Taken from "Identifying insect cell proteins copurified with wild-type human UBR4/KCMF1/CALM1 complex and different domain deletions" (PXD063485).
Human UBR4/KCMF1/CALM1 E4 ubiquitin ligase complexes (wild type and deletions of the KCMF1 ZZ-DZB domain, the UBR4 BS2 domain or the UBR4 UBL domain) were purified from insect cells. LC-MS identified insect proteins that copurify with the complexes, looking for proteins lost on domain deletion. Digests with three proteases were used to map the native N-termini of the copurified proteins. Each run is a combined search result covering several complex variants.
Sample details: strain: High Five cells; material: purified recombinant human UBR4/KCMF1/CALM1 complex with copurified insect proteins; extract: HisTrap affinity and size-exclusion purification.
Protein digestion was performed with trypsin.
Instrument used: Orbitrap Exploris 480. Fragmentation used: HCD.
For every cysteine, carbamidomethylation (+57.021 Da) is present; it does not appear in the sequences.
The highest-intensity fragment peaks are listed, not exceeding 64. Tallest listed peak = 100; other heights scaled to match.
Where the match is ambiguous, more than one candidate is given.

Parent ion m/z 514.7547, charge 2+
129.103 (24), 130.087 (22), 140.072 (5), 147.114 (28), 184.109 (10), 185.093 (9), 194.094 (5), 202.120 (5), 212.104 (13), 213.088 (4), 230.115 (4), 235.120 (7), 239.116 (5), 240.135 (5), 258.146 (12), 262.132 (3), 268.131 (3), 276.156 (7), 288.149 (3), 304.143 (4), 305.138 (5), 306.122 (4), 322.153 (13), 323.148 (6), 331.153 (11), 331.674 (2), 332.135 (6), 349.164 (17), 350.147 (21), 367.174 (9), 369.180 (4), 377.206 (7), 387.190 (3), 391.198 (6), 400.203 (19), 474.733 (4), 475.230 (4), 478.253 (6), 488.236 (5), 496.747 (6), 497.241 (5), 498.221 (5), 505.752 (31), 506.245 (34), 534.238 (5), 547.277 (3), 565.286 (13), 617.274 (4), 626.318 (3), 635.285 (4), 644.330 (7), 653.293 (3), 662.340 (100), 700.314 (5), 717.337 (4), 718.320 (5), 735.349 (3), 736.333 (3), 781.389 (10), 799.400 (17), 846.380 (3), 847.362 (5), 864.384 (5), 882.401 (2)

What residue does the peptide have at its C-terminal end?
K = lysine.

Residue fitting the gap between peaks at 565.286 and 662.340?
The residue matching the gap of 97.054 is proline (P), residue mass 97.053.

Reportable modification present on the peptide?
No, there is none to report.

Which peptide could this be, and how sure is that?
QTHPSTTEK
Estimated confidence: near certain

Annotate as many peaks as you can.
129.103 y1-H2O
130.087 y1-NH3
147.114 y1
185.093 internal-PS
202.120 a2
212.104 b2-H2O
213.088 b2-NH3
230.115 b2
235.120 internal-HP
239.116 internal-TH
258.146 y2-H2O
276.156 y2
304.143 internal-HPS-H2O
322.153 internal-HPS
331.674 y6^2
349.164 b3-H2O
350.147 b3-NH3
367.174 b3
377.206 y3
387.190 internal-PSTT
391.198 y7-H2O^2
400.203 y7^2
478.253 y4
505.752 p-H2O^2
506.245 p-NH3^2
534.238 b5-NH3
547.277 y5-H2O
565.286 y5
635.285 b6-NH3
644.330 y6-H2O
662.340 y6
735.349 b7-H2O
736.333 b7-NH3
781.389 y7-H2O
799.400 y7
864.384 b8-H2O
882.401 b8

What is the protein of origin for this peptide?
Ankyrin repeat domain-containing protein 17 isoform X1 (LOC113496677, A0A7E5VUF2), residues 2048 to 2056.